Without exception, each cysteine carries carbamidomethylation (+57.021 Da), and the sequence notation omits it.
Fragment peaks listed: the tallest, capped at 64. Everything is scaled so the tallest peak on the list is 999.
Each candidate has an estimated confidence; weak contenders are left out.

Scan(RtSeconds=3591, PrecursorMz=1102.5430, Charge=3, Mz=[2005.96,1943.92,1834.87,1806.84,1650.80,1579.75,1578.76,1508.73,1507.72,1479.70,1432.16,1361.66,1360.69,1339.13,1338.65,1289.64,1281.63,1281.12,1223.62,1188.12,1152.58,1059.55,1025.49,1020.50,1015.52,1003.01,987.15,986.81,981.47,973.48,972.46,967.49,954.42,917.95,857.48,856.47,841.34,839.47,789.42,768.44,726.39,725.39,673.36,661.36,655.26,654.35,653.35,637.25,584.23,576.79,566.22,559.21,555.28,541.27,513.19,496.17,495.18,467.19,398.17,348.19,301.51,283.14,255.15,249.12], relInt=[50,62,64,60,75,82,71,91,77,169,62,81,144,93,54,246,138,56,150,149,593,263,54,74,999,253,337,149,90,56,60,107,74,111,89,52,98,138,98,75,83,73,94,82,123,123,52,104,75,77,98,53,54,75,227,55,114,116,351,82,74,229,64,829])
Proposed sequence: TFVPGQDDAAWLAVNAAAFAHHPEQGSLTQR
Probability correct: 0.99
Not ruled out: -
Modified residues: none | Elemental formula: C147H217N43O45 | Theoretical neutral mass: 3304.6014 Da | Mass error: +1.8 ppm | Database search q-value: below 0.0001 | Observed mass: 3304.607 Da | Residues the ladder does not order: T1-F2, P4-Q6, A10-W11, N15-A17, P23-E24, G26-R31
Peak assignments: 661.36: y6+; 789.42: y7+; 1015.52: y9+; 1152.58: y10+; 576.79: y10++; 1289.64: y11+; 1360.69: y12+; 1507.72: y13+; 1578.76: y14+; 1834.87: y17+; 917.95: y17++; 967.49: y18++; 1003.01: y19++; 1059.55: y20++; 1188.12: y22++; 1223.62: y23++; 1281.12: y24++; 1338.65: y25++; 1479.70: y28++; 986.81: y28+++; 249.12: b2+; 348.19: b3+; 283.14: int PGQ; 398.17: int PGQD; 513.19: int PGQDD; 584.23: int PGQDDA; 987.15: y28+++ isotope; 1281.63: y24++ isotope; 1508.73: y13+ isotope

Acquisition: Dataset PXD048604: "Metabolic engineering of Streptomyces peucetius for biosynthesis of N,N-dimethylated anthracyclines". The sample derives from Streptomyces peucetius subsp. caesius. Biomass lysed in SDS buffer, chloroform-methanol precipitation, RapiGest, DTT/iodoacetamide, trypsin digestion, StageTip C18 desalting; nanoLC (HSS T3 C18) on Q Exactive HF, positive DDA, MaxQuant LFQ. For digestion, trypsin was used. Fragment spectra were generated by HCD and measured on Q Exactive HF.